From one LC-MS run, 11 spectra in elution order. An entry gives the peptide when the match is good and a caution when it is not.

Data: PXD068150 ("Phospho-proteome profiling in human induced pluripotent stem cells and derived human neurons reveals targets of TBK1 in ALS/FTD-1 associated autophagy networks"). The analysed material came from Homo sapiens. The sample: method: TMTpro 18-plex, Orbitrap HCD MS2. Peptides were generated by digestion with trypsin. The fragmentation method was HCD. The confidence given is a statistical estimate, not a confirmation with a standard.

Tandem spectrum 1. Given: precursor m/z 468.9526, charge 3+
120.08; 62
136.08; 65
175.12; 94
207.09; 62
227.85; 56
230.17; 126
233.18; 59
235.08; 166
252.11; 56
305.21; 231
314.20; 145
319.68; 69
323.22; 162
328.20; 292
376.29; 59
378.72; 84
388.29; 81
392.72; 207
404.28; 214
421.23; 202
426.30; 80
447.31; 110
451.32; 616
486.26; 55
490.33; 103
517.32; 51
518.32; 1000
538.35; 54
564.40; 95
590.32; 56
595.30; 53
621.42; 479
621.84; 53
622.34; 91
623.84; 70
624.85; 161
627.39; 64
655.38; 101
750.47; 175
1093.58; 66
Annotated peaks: y1 (451.32), y2 (564.40), y3 (621.42), y4 (750.47), b1 (404.28), b2 (518.32), b3 (655.38), b3^2 (328.20), b4^2 (392.72), b5^2 (421.23), b3-NH3^2 (319.68), a1 (376.29), a2 (490.33), a3 (627.39), int. NH (252.11), tag ion (305.21)
Suggested sequence: (tmtpro)-VNHEGIK(tmtpro) (secure, 99%)
Modifications: a TMTpro tag on the N-terminus and a TMTpro tag on K7
Mass error: -1.6 ppm
Measured neutral mass: 1403.836 Da

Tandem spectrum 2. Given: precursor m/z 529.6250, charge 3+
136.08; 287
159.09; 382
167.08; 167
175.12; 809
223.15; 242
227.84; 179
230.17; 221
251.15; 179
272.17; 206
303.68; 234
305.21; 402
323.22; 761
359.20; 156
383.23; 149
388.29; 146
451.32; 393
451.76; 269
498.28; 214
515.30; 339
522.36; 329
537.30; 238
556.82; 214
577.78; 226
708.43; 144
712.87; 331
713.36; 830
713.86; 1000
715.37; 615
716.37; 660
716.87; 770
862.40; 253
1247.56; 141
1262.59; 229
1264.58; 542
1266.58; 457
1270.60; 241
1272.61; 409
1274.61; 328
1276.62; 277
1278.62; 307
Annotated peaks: y1 (451.32), y2 (522.36), y3 (708.43), b4-NH3 (862.40), immonium W (159.09), tag ion (305.21)
Suggested sequence: (tmtpro)-C(cam)REEWAK(tmtpro) (probable, 90%)
Modifications: a TMTpro tag on the N-terminus, carbamidomethylation on C1 and a TMTpro tag on K7
Mass error: -0.0 ppm
Measured neutral mass: 1585.853 Da

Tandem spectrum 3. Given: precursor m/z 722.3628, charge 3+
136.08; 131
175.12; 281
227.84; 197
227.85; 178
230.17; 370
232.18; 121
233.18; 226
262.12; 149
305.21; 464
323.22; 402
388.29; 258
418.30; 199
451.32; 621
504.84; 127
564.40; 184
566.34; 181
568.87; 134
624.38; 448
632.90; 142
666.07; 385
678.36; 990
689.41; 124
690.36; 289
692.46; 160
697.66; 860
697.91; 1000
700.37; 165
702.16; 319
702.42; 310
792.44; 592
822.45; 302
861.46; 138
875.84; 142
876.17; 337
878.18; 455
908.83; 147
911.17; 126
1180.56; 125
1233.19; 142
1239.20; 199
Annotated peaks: y1 (175.12), b1 (418.30), b5 (822.45), y10-CH4SO (1180.56), b4-H2O (689.41), tag ion (305.21)
Suggested sequence: (tmtpro)-ISTTDVPM(ox)GQHNFQNR (uncertain, 60%)
Measured neutral mass: 2164.067 Da

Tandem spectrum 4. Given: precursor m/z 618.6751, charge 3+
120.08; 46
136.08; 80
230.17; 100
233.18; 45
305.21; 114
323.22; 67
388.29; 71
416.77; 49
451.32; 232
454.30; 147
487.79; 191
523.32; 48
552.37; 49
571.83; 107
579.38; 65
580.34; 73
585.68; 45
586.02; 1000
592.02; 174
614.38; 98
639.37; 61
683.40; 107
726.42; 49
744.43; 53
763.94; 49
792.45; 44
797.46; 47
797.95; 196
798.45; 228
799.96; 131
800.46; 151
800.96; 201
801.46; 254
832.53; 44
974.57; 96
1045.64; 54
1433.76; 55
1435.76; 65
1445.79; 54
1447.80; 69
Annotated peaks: y1 (451.32), y2 (614.38), b6 (974.57), b6^2 (487.79), y3-H3PO4 (683.40), b4-NH3 (744.43), b8-H3PO4^2 (571.83), parent-H3PO4^3 (586.02), immonium Y (136.08), tag ion (305.21)
Suggested sequence: (tmtpro)-RQATVNVS(ph)YK(tmtpro) (probable, 90%)
Modifications: a TMTpro tag on the N-terminus, phosphorylation on S8 and a TMTpro tag on K10
Mass error: -1.2 ppm
Measured neutral mass: 1853.003 Da

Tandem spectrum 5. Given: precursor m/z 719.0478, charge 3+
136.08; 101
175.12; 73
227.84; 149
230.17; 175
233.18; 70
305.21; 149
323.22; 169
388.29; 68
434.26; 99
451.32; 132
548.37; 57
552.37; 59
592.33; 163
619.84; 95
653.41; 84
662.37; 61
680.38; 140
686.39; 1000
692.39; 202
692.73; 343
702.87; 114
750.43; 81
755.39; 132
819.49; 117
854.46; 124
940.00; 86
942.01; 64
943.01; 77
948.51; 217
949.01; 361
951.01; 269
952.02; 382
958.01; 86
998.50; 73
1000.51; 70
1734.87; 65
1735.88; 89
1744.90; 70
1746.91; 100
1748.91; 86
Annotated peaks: y1 (451.32), y2 (552.37), y3 (653.41), b1 (434.26), b3 (592.33), b4 (755.39), b5 (854.46), b8^2 (619.84), y5-H3PO4 (819.49), b10-H3PO4^2 (702.87), parent-H3PO4^3 (686.39), immonium Y (136.08), tag ion (305.21)
Suggested sequence: (tmtpro)-ETGYVVERPS(ph)TTK(tmtpro) (secure, 99%)
Modifications: a TMTpro tag on the N-terminus, phosphorylation on S10 and a TMTpro tag on K13
Mass error: -0.2 ppm
Measured neutral mass: 2154.122 Da

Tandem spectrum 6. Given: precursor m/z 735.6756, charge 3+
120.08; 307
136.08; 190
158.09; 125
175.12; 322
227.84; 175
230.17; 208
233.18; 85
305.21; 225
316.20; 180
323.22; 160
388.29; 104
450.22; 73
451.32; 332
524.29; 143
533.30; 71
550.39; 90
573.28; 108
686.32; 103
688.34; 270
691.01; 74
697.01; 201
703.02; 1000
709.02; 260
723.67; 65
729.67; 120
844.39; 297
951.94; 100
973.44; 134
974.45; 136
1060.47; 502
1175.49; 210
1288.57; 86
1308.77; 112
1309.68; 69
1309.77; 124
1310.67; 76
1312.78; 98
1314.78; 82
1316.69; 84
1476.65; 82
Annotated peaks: y1 (175.12), y5 (686.32), y7 (844.39), y8 (973.44), y9 (1060.47), y10 (1175.49), y11 (1288.57), y13 (1476.65), b7^2 (573.28), y1-NH3 (158.09), b3-H3PO4^2 (316.20), b5-H2O^2 (450.22), b7-H3PO4^2 (524.29), parent-H3PO4^3 (703.02), parent-H2O^3 (729.67), immonium F (120.08), immonium Y (136.08), tag ion (305.21), y8 iso1 (974.45)
Suggested sequence: (tmtpro)-RTS(ph)STLDSEGTFNSYR (favoured, 80%); else (tmtpro)-RT(ph)SSTLDSEGTFNSYR (outside chance, 15%)
The fragments leave the site open.
Measured neutral mass: 2204.005 Da

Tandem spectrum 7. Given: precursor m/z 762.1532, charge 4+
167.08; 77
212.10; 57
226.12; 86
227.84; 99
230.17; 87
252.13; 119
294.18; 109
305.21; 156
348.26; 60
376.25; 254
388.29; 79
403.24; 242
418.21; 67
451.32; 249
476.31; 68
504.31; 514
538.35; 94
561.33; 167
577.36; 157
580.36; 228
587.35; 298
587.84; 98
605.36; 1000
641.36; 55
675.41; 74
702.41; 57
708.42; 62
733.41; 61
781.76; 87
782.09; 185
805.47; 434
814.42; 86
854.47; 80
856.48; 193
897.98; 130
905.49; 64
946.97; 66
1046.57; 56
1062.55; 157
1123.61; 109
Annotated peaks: y1 (451.32), y2 (580.36), y3 (708.42), y4 (805.47), y4^2 (403.24), y6 (1062.55), y11^2 (946.97), y17^3 (814.42), b1 (376.25), b2 (504.31), b3 (605.36), b4 (702.41), b6 (856.48), y10-H3PO4^2 (854.47), y11-H3PO4^2 (897.98), y14-H3PO4^2 (1046.57), y16-H3PO4^2 (1123.61), b3-H2O (587.35), a1 (348.26), a2 (476.31), a3 (577.36), int. PQ (226.12), int. PPG (252.13), tag ion (305.21)
Suggested sequence: (tmtpro)-AQTPPGPSLSGSK(tmtpro)S(ph)PC(cam)PQEK(tmtpro) (favoured, 80%); else (tmtpro)-AQTPPGPSLSGS(ph)K(tmtpro)SPC(cam)PQEK(tmtpro) (outside chance, 15%)
The fragments leave the site open.
Measured neutral mass: 3044.584 Da

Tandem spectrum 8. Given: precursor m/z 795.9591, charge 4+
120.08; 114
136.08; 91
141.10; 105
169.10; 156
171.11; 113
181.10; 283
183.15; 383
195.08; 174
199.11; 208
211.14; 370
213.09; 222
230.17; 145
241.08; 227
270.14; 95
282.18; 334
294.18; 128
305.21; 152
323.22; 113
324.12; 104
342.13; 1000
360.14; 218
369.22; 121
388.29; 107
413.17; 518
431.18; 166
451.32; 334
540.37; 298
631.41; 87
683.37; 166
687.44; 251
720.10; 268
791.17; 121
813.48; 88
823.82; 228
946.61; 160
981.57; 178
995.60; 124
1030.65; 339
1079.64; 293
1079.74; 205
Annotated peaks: y1 (451.32), y4 (1079.74), y4^2 (540.37), y9^2 (995.60), y11^2 (1079.64), y11^3 (720.10), y14^3 (823.82), b3 (360.14), b4 (431.18), y9-H3PO4^2 (946.61), y11-H3PO4^2 (1030.65), b2-H2O (241.08), b3-H2O (342.13), b4-H2O (413.17), int. AP-CO (141.10), int. AP (169.10), int. PT-CO (171.11), int. PT-H2O (181.10), int. PL-CO (183.15), int. PT (199.11), int. PL (211.14), int. TAP (270.14), int. APL (282.18), tag ion (305.21)
Suggested sequence: (ac)-SETAPLAPTIPAPAEK(tmtpro)T(ph)PVK(tmtpro)K(tmtpro) (probable, 90%)
Modifications: acetylation on the N-terminus, a TMTpro tag on K16, phosphorylation on T17, a TMTpro tag on K20 and a TMTpro tag on K21
Mass error: +1.4 ppm
Measured neutral mass: 3179.807 Da

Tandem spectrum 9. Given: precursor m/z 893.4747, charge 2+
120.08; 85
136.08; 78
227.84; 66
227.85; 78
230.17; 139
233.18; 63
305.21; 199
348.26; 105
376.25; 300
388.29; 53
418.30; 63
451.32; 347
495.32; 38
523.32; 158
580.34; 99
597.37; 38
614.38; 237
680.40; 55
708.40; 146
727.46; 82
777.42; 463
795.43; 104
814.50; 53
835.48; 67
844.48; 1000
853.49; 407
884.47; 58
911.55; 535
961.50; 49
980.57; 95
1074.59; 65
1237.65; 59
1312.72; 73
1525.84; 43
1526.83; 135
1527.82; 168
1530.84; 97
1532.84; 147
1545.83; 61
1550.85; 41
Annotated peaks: y1 (451.32), y2 (614.38), y3 (727.46), y4 (814.50), y5 (911.55), b1 (376.25), b2 (523.32), b3 (580.34), b4 (708.40), y6-H3PO4 (980.57), y9-H3PO4 (1312.72), b5-H3PO4 (777.42), b7-H3PO4 (961.50), b8-H3PO4 (1074.59), b9-H3PO4 (1237.65), a1 (348.26), a2 (495.32), a4 (680.40), parent-H3PO4^2 (844.48), parent-H2O^2 (884.47), immonium F (120.08), immonium Y (136.08), tag ion (305.21)
Suggested sequence: (tmtpro)-AFGQS(ph)PSLYK(tmtpro) (secure, 99%)
Modifications: a TMTpro tag on the N-terminus, phosphorylation on S5 and a TMTpro tag on K10
Mass error: -0.6 ppm
Measured neutral mass: 1784.935 Da

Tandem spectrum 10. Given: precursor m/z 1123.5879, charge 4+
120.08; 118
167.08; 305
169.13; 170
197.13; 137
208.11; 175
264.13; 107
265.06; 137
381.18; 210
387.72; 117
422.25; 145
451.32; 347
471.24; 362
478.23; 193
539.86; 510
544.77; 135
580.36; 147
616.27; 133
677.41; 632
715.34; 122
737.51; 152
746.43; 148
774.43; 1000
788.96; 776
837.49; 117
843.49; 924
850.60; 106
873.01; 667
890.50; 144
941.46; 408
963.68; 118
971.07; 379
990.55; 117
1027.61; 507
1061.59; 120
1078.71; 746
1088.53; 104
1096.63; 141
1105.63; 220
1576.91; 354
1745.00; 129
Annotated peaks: y1 (451.32), y2 (580.36), y3 (677.41), y5 (941.46), y5^2 (471.24), y6 (1088.53), y6^2 (544.77), b1 (737.51), b2 (850.60), b3 (963.68), b4 (1078.71), b4^2 (539.86), b9 (1576.91), b9^2 (788.96), b10^2 (837.49), b11 (1745.00), b11^2 (873.01), b13^2 (971.07), b14^2 (1027.61), y4-H3PO4 (746.43), y5-H3PO4 (843.49), y5-H3PO4^2 (422.25), y6-H3PO4 (990.55), y7-H3PO4 (1061.59), b16-H3PO4^2 (1105.63), int. PV-CO (169.13), int. PV (197.13), int. S(ph)P (265.06), int. PPAD (381.18), int. PPPAD (478.23), immonium F (120.08)
Suggested sequence: (tmtpro)-K(tmtpro)ILDPNTGEPAPVLSS(ph)PPPADVSTFLAFPS(ph)PEK(tmtpro) (favoured, 80%); else (tmtpro)-K(tmtpro)ILDPNTGEPAPVLS(ph)SPPPADVSTFLAFPS(ph)PEK(tmtpro) (outside chance, 5%); else (tmtpro)-K(tmtpro)ILDPNTGEPAPVLSSPPPADVS(ph)TFLAFPS(ph)PEK(tmtpro) (outside chance, 5%)
The fragments leave the site open.
Measured neutral mass: 4490.322 Da

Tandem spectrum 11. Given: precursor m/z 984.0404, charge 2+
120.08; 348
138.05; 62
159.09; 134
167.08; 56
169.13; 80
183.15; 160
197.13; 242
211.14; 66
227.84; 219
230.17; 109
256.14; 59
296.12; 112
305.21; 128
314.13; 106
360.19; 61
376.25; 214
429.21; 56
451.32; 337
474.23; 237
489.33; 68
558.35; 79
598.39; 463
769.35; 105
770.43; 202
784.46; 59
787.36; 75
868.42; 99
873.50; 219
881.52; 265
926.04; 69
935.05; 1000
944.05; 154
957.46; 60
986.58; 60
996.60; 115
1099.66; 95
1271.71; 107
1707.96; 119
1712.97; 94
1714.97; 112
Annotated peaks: y1 (451.32), y2 (598.39), y4 (770.43), y6 (996.60), b1 (376.25), b2 (489.33), b3-H3PO4 (558.35), b6-H3PO4 (873.50), b7-H3PO4 (986.58), b8-H3PO4 (1099.66), b10-H3PO4 (1271.71), parent-H3PO4^2 (935.05), immonium F (120.08), tag ion (305.21)
Suggested sequence: (tmtpro)-AIS(ph)SLDLLGDFK(tmtpro) (probable, 85%); else (tmtpro)-AISS(ph)LDLLGDFK(tmtpro) (outside chance, 15%)
The fragments leave the site open.
Modifications: a TMTpro tag on the N-terminus, phosphorylation on S3 and a TMTpro tag on K12
Mass error: -0.6 ppm
Measured neutral mass: 1966.066 Da